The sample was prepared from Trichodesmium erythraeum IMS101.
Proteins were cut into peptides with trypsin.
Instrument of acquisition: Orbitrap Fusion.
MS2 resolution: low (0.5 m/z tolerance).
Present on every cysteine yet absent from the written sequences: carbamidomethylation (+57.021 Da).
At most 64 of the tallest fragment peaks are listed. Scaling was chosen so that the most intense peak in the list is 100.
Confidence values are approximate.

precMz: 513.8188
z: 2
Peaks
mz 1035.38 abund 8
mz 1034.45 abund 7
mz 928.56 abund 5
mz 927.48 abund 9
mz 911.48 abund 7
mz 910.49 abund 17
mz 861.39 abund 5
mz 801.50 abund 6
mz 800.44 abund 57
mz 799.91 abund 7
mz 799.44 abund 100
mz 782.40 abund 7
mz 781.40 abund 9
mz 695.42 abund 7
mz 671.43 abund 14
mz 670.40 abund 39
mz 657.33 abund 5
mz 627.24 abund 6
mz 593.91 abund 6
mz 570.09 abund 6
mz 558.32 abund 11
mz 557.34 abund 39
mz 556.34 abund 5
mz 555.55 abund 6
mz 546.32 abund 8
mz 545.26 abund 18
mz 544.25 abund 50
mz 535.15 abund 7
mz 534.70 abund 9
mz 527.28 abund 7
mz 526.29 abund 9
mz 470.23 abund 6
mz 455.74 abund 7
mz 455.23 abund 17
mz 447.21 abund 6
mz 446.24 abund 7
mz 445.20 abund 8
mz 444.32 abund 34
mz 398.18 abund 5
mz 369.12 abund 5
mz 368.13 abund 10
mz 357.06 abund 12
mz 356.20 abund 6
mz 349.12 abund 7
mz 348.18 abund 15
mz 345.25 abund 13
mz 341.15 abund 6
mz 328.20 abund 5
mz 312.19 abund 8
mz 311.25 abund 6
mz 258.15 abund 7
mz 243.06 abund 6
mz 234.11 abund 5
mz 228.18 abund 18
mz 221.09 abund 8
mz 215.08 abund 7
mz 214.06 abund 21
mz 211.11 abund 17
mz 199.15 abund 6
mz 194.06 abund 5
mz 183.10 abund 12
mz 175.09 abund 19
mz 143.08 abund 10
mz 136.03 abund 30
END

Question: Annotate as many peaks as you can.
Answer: 175.09 y1 +R, 345.25 y3 +AV, 444.32 y4 +V, 557.34 y5 +I, 670.40 y6 +L, 799.44 y7 +E, 927.48 y8 +Q, 228.18 b2 +VQ, 357.06 b3 +E, 470.23 b4 +L, 328.20 y3-NH3, 781.40 y7-H2O, 910.49 y8-NH3, 455.23 y8-H2O++, 211.11 b2-NH3, 445.20 y4 isotope, 558.32 y5 isotope, 671.43 y6 isotope, 911.48 y8-NH3 isotope, 928.56 y8 isotope

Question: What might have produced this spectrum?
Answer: VQELIVAVR (confidence 99%)

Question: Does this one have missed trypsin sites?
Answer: Missed cleavages: none.

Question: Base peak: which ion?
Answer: The peak at m/z 799.44 is the ion y7, which here means the last 7 residues (ELIVAVR), charge 1+.

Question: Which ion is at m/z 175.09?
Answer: What appears at m/z 175.09 is y1, namely the last residue (R), charge 1+.

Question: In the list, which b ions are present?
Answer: b2, b3 and b4.